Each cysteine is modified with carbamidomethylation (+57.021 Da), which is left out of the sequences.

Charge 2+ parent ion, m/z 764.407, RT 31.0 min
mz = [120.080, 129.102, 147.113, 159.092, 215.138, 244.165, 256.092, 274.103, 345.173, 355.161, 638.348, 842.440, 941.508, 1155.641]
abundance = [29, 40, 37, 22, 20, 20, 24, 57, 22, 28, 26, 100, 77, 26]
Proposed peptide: GDTVTLVGFGTFSVK
Confidence: fairly confident
Modified residues: none
Formula: C70H110N16O22
Observed mass: 1526.799 Da
Residues the ladder does not order: G1-T3, T5-L6, G8-F9, G10-V14
Marked peaks: 120.080 [immonium F], 129.102 [y1-H2O], 147.113 [y1], 215.138 [TL internal], 256.092 [b3-H2O], 274.103 [b3], 355.161 [b4-H2O], 638.348 [y6], 842.440 [y8], 941.508 [y9], 1155.641 [y11]

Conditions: Sample conditions: material: biological traces on historical clothing; extract: SDS-PAGE single band, trypsin digest. The proteins had been digested by trypsin. Measurements were performed with Orbitrap Astral as the instrument.